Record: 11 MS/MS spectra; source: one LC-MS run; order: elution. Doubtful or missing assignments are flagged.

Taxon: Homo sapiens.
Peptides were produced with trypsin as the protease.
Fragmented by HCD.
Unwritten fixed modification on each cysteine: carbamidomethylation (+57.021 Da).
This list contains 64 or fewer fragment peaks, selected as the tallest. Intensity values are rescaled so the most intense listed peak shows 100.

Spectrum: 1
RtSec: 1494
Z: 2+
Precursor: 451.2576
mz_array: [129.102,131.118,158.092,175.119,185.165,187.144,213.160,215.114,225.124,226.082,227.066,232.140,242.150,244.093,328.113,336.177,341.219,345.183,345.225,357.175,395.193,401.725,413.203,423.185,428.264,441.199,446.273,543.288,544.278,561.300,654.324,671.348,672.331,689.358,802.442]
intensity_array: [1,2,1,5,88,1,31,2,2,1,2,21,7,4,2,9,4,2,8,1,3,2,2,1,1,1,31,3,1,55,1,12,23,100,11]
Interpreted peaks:
* 175.119 = y1
* 232.140 = y2
* 345.225 = y3
* 446.273 = y4
* 561.300 = y5
* 689.358 = y6
* 345.183 = y6(2+)
* 802.442 = y7
* 401.725 = y7(2+)
* 213.160 = b2
* 341.219 = b3
* 158.092 = y1-NH3
* 215.114 = y2-NH3
* 428.264 = y4-H2O
* 543.288 = y5-H2O
* 544.278 = y5-NH3
* 671.348 = y6-H2O
* 672.331 = y6-NH3
* 336.177 = y6-H2O(2+)
* 185.165 = a2
* 242.150 = int LQ
* 244.093 = int QD
* 357.175 = int LQD
Suggested sequence: VLQDTLGR
Reliability: almost certain, 99%
Alternatives: none

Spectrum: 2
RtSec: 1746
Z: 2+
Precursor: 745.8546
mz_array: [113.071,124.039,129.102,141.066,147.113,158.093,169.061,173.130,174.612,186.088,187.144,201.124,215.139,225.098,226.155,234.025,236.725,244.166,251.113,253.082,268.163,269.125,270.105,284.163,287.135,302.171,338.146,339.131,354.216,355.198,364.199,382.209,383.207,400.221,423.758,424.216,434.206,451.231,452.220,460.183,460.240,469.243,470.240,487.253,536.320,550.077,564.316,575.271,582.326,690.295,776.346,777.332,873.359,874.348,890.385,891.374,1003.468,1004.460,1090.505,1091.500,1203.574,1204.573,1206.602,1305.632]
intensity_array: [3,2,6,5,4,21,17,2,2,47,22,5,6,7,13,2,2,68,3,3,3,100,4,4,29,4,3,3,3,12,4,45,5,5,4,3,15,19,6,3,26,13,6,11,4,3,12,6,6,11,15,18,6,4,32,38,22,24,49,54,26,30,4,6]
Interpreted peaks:
* 147.113 = y1
* 244.166 = y2
* 460.240 = y4
* 575.271 = y5
* 690.295 = y6
* 777.332 = y7
* 891.374 = y8
* 1004.460 = y9
* 1091.500 = y10
* 1204.573 = y11
* 1305.632 = y12
* 186.088 = b2
* 287.135 = b3
* 400.221 = b4
* 487.253 = b5
* 129.102 = y1-H2O
* 226.155 = y2-H2O
* 355.198 = y3-H2O
* 873.359 = y8-H2O
* 874.348 = y8-NH3
* 169.061 = b2-NH3
* 269.125 = b3-H2O
* 270.105 = b3-NH3
* 382.209 = b4-H2O
* 469.243 = b5-H2O
* 582.326 = b6-H2O
* 158.093 = a2
* 173.130 = int LS-CO
* 187.144 = int TL-CO
* 201.124 = int LS
* 215.139 = int TL
* 284.163 = int TLS-H2O
* 302.171 = int TLS
Suggested sequence: NATLSLNSN[Deamidated]DSEPK
Reliability: highly likely, 95%
Alternatives: none

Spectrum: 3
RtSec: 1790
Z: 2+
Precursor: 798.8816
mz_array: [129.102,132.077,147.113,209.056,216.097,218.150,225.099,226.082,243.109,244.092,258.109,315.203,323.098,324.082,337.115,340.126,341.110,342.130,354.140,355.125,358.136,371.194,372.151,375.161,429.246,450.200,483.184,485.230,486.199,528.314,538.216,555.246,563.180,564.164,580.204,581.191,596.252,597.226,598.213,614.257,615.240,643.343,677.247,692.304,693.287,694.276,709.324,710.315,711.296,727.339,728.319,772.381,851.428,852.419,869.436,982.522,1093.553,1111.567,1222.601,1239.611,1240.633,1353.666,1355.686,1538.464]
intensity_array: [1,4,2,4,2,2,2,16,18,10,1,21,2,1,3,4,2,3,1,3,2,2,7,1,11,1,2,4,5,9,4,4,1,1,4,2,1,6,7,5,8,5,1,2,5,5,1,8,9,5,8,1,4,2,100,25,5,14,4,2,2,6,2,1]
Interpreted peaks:
* 147.113 = y1
* 218.150 = y2
* 315.203 = y3
* 429.246 = y4
* 528.314 = y5
* 643.343 = y6
* 772.381 = y7
* 869.436 = y8
* 982.522 = y9
* 1111.567 = y10
* 1239.611 = y11
* 243.109 = b2
* 358.136 = b3
* 486.199 = b4
* 615.240 = b5
* 728.319 = b6
* 129.102 = y1-H2O
* 851.428 = y8-H2O
* 852.419 = y8-NH3
* 1093.553 = y10-H2O
* 1222.601 = y11-NH3
* 225.099 = b2-H2O
* 226.082 = b2-NH3
* 340.126 = b3-H2O
* 341.110 = b3-NH3
* 597.226 = b5-H2O
* 598.213 = b5-NH3
* 710.315 = b6-H2O
* 711.296 = b6-NH3
* 216.097 = int QN[Deamidated]-CO
* 244.092 = int QN[Deamidated]
* 258.109 = int QE
* 342.130 = int PED
* 371.194 = int QEL
* 372.151 = int QN[Deamidated]Q
Suggested sequence: NQN[Deamidated]QELPEDVNPAK
Reliability: more likely than not, 75%
Alternatives: N[Deamidated]QNQELPEDVNPAK, less likely, 20%; NQ[Deamidated]NQELPEDVNPAK, less likely, 5%

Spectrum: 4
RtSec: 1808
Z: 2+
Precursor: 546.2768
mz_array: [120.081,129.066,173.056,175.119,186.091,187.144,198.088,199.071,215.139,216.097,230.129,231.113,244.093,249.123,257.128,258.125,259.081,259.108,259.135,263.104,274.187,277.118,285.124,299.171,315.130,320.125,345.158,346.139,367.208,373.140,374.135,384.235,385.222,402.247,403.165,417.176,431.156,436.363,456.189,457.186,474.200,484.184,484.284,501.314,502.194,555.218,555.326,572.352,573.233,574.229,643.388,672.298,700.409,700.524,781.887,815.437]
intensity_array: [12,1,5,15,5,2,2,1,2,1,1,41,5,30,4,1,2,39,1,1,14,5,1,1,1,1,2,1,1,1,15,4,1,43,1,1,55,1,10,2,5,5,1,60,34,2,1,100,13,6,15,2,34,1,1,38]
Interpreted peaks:
* 175.119 = y1
* 274.187 = y2
* 402.247 = y3
* 501.314 = y4
* 572.352 = y5
* 643.388 = y6
* 700.409 = y7
* 815.437 = y8
* 277.118 = b2
* 384.235 = y3-H2O
* 385.222 = y3-NH3
* 484.284 = y4-NH3
* 555.326 = y5-NH3
* 259.108 = b2-H2O
* 374.135 = b3-H2O
* 431.156 = b4-H2O
* 502.194 = b5-H2O
* 573.233 = b6-H2O
* 672.298 = b7-H2O
* 249.123 = a2
* 129.066 = int GA
* 173.056 = int DG
* 244.093 = int DGA
* 263.104 = int FD
* 299.171 = int AVQ
* 315.130 = int DGAA
* 320.125 = int FDG
* 120.081 = F immonium
Suggested sequence: Q[Deamidated]FDGAAVQVR
Reliability: almost certain, 99%
Alternatives: none

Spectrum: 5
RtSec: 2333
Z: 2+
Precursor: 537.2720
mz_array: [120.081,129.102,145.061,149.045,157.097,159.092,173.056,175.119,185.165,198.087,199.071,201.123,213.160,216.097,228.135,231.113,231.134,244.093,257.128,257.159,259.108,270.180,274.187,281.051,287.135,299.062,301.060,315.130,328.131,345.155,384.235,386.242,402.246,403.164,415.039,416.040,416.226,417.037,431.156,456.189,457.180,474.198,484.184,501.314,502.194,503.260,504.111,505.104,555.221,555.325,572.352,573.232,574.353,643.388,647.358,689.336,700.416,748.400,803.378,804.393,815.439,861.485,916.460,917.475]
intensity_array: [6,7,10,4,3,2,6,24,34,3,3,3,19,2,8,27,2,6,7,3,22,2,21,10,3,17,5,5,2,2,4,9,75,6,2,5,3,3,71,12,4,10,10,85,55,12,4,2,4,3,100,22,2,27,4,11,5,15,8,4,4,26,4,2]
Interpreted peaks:
* 175.119 = y1
* 274.187 = y2
* 402.246 = y3
* 501.314 = y4
* 572.352 = y5
* 643.388 = y6
* 700.416 = y7
* 815.439 = y8
* 259.108 = b2
* 431.156 = b4
* 502.194 = b5
* 573.232 = b6
* 257.159 = y2-NH3
* 384.235 = y3-H2O
* 555.325 = y5-NH3
* 484.184 = b5-H2O
* 555.221 = b6-H2O
* 231.113 = a2
* 403.164 = a4
* 474.198 = a5
* 145.061 = int DG-CO
* 173.056 = int DG
* 228.135 = int VQ
* 244.093 = int DGA
* 315.130 = int DGAA
* 120.081 = F immonium
Suggested sequence: [Gln->pyro-Glu]-QFDGAAVQVR
Reliability: almost certain, 99%
Alternatives: none

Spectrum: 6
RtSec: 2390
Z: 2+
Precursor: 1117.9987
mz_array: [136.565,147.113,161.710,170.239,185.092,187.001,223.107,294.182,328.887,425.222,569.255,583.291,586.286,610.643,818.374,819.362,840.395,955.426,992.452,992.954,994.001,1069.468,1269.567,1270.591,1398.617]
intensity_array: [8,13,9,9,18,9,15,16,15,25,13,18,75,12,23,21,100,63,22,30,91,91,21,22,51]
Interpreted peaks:
* 147.113 = y1
* 294.182 = y2
* 425.222 = y3
* 583.291 = y5
* 840.395 = y8
* 955.426 = y9
* 1069.468 = y10
* 1269.567 = y12
* 1398.617 = y13
* 992.452 = y19(2+)
* 818.374 = b8-H2O
* 819.362 = b8-NH3
* 223.107 = a2
* 185.092 = int PS
* 586.286 = int PSSTNV
* 992.954 = y19(2+) M+1
Suggested sequence: SYPSSTNVETVNDGAESAMFK as its M+1 isotope
Reliability: highly likely, 90%
Alternatives: none

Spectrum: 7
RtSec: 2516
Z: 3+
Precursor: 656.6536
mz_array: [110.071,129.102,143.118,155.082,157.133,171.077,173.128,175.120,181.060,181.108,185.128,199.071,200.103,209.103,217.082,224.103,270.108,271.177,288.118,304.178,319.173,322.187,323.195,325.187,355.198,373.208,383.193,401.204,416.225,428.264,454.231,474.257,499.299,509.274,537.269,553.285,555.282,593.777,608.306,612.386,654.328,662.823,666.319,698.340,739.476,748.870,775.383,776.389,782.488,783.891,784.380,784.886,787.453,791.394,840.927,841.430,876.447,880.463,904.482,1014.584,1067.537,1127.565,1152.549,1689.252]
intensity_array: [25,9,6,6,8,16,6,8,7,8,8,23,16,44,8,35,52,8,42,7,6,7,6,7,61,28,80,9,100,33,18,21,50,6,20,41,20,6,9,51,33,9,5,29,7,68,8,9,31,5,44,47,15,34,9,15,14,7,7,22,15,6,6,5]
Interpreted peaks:
* 175.120 = y1
* 319.173 = y3
* 416.225 = y4
* 553.285 = y5
* 654.328 = y6
* 791.394 = y7
* 904.482 = y8
* 1067.537 = y9
* 662.823 = y11(2+)
* 698.340 = y12(2+)
* 748.870 = y13(2+)
* 784.380 = y14(2+)
* 840.927 = y15(2+)
* 876.447 = y16(2+)
* 217.082 = b2
* 288.118 = b3
* 401.204 = b4
* 200.103 = y4-NH3(2+)
* 775.383 = y14-H2O(2+)
* 199.071 = b2-H2O
* 270.108 = b3-H2O
* 383.193 = b4-H2O
* 454.231 = b5-H2O
* 555.282 = b6-H2O
* 373.208 = a4
* 157.133 = int AL-CO
* 185.128 = int AL
* 110.071 = H immonium
* 784.886 = y14(2+) M+1
* 841.430 = y15(2+) M+1
Suggested sequence: ESALATAQ[Deamidated]QYLHTHPSGR
Reliability: about even, 50%
Alternatives: ESALATAQQ[Deamidated]YLHTHPSGR, about even, 40%

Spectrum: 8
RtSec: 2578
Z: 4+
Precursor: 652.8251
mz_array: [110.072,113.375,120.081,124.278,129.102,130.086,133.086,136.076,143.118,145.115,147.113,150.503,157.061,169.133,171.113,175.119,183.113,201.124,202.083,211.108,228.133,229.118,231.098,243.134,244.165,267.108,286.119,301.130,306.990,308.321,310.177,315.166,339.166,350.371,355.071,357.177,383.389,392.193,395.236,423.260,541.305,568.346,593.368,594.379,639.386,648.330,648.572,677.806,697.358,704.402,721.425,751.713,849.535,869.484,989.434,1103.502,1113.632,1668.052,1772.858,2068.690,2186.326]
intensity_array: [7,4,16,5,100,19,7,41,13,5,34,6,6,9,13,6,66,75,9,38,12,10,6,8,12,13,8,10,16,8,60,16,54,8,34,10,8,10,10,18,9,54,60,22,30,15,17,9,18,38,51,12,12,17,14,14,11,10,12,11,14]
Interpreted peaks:
* 147.113 = y1
* 310.177 = y2
* 423.260 = y3
* 593.368 = y5
* 721.425 = y6
* 229.118 = b2
* 357.177 = b3
* 129.102 = y1-H2O
* 130.086 = y1-NH3
* 704.402 = y6-NH3
* 211.108 = b2-H2O
* 339.166 = b3-H2O
* 201.124 = a2
* 648.330 = precursor-H2O(4+)
* 648.572 = precursor-NH3(4+)
* 143.118 = int GI-CO
* 171.113 = int GI
* 228.133 = int VQ
* 267.108 = int HE
* 301.130 = int YH
* 110.072 = H immonium
* 120.081 = F immonium
* 136.076 = Y immonium
Suggested sequence: EVQYHESDTFRGYFKQGIIYK
Reliability: highly likely, 90%
Alternatives: none

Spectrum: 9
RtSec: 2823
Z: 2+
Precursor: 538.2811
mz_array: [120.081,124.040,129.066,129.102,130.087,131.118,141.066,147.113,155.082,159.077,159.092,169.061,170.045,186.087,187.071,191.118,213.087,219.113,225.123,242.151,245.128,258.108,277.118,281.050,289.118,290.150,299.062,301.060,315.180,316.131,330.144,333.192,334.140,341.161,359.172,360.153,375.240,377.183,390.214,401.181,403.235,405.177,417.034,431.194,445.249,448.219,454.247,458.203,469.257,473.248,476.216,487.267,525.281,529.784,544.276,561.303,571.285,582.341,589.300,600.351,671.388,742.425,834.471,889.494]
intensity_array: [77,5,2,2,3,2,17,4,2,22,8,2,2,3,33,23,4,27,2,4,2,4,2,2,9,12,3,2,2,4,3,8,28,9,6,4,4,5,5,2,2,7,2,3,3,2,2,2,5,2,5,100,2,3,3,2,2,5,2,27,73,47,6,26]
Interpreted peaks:
* 147.113 = y1
* 333.192 = y2
* 390.214 = y3
* 487.267 = y4
* 600.351 = y5
* 671.388 = y6
* 742.425 = y7
* 889.494 = y8
* 445.249 = y8(2+)
* 187.071 = b2
* 334.140 = b3
* 405.177 = b4
* 476.216 = b5
* 589.300 = b6
* 129.102 = y1-H2O
* 130.087 = y1-NH3
* 315.180 = y2-H2O
* 469.257 = y4-H2O
* 169.061 = b2-H2O
* 170.045 = b2-NH3
* 316.131 = b3-H2O
* 458.203 = b5-H2O
* 571.285 = b6-H2O
* 159.077 = a2
* 377.183 = a4
* 448.219 = a5
* 561.303 = a6
* 155.082 = int PG
* 191.118 = int FA-CO
* 219.113 = int FA
* 277.118 = int Q[Deamidated]F
* 290.150 = int FAA
* 341.161 = int PGW
* 403.235 = int FAAL
* 454.247 = int LPGW
* 120.081 = F immonium
* 159.092 = W immonium
Suggested sequence: GQ[Deamidated]FAALPGWK
Reliability: almost certain, 99%
Alternatives: none

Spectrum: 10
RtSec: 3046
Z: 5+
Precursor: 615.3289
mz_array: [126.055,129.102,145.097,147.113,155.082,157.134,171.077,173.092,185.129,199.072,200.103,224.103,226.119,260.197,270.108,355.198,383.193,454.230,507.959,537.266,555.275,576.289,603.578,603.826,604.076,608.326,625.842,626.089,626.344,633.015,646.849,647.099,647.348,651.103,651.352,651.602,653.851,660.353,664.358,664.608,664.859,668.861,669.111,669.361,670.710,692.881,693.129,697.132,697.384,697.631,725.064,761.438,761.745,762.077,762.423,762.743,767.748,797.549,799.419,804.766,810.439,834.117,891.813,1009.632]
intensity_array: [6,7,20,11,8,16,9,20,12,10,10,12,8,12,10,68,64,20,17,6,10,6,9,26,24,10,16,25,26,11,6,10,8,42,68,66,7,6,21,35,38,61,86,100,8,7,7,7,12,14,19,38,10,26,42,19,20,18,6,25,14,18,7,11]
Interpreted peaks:
* 147.113 = y1
* 260.197 = y2
* 797.549 = y7
* 1009.632 = y9
* 761.438 = y14(2+)
* 507.959 = y14(3+)
* 633.015 = y17(3+)
* 670.710 = y18(3+)
* 725.064 = y19(3+)
* 767.748 = y20(3+)
* 810.439 = y21(3+)
* 834.117 = y22(3+)
* 129.102 = y1-H2O
* 199.072 = b2-H2O
* 270.108 = b3-H2O
* 383.193 = b4-H2O
* 454.230 = b5-H2O
* 555.275 = b6-H2O
Suggested sequence: ESALATAQQYLHTHPSGRDPDTPILIIK
Reliability: highly likely, 90%
Alternatives: none

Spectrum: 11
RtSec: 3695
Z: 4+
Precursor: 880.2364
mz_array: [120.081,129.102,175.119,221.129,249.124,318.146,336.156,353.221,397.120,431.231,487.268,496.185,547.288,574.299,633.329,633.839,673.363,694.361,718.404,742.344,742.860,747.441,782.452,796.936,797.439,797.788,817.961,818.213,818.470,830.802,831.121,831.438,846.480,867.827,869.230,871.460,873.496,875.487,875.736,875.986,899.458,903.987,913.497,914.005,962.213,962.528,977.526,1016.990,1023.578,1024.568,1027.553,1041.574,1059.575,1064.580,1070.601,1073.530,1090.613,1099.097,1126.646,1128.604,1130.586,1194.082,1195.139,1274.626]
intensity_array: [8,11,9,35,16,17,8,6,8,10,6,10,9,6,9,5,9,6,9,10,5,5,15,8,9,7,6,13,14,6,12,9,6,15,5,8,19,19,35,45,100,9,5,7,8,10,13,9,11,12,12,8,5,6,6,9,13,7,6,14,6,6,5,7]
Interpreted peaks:
* 175.119 = y1
* 574.299 = y5
* 673.363 = y6
* 899.458 = y8
* 1027.553 = y9
* 1128.604 = y10
* 633.329 = y11(2+)
* 796.936 = y14(2+)
* 846.480 = y15(2+)
* 903.987 = y16(2+)
* 977.526 = y17(2+)
* 1041.574 = y18(2+)
* 1099.097 = y19(2+)
* 1023.578 = y27(3+)
* 817.961 = y29(4+)
* 249.124 = b2
* 336.156 = b3
* 747.441 = b7
* 818.470 = b8
* 718.404 = b13(2+)
* 782.452 = b14(2+)
* 913.497 = b16(2+)
* 1126.646 = b20(2+)
* 830.802 = b22(3+)
* 873.496 = b23(3+)
* 318.146 = b3-H2O
* 431.231 = b4-H2O
* 221.129 = a2
* 875.487 = precursor-H2O(4+)
* 875.736 = precursor-NH3(4+)
* 120.081 = F immonium
* 797.439 = y14(2+) M+1
* 818.213 = y29(4+) M+1
* 875.986 = precursor-NH3(4+) M+1
* 914.005 = b16(2+) M+1
Suggested sequence: TFSIGKIAKVFQDKFDVTLLHTKPEVAAQER as its M+1 isotope
Reliability: highly likely, 90%
Alternatives: none